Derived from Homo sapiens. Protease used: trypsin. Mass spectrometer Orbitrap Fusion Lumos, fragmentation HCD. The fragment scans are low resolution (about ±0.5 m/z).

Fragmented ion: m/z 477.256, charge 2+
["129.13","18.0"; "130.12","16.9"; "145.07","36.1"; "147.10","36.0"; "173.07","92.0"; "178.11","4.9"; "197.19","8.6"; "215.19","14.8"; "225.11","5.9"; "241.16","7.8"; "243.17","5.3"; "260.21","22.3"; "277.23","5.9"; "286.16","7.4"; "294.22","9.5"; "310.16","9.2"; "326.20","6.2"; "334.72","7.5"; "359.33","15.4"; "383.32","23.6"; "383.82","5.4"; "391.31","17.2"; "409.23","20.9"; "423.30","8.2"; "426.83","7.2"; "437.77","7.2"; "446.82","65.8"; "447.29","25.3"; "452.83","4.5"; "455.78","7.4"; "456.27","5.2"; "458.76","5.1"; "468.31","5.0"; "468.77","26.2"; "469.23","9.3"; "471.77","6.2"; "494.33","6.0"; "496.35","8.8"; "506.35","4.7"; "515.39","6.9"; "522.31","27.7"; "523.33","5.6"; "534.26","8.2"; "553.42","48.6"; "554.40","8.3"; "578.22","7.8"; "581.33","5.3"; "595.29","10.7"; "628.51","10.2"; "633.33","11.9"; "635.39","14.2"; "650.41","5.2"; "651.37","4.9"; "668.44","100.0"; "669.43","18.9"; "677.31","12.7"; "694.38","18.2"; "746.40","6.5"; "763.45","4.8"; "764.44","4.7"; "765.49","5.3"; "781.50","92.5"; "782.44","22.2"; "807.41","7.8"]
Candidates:
1. (+43.01)-ELDGHVLK | 0.80
Observed mass: 952.497 Da
Ion assignments: 129.13 -> y1-18, 145.07 -> a1, 147.10 -> y1, 173.07 -> b1, 243.17 -> y2-17, 260.21 -> y2, 277.23 -> y5^2, 286.16 -> b2, 334.72 -> y6^2, 359.33 -> y3, 391.31 -> y7^2, 468.31 -> precursor-18^2, 496.35 -> y4, 553.42 -> y5, 554.40 -> y5 M+1, 595.29 -> b5, 650.41 -> y6-18, 668.44 -> y6, 669.43 -> y6 M+1, 694.38 -> b6, 763.45 -> y7-18, 781.50 -> y7, 782.44 -> y7 M+1, 807.41 -> b7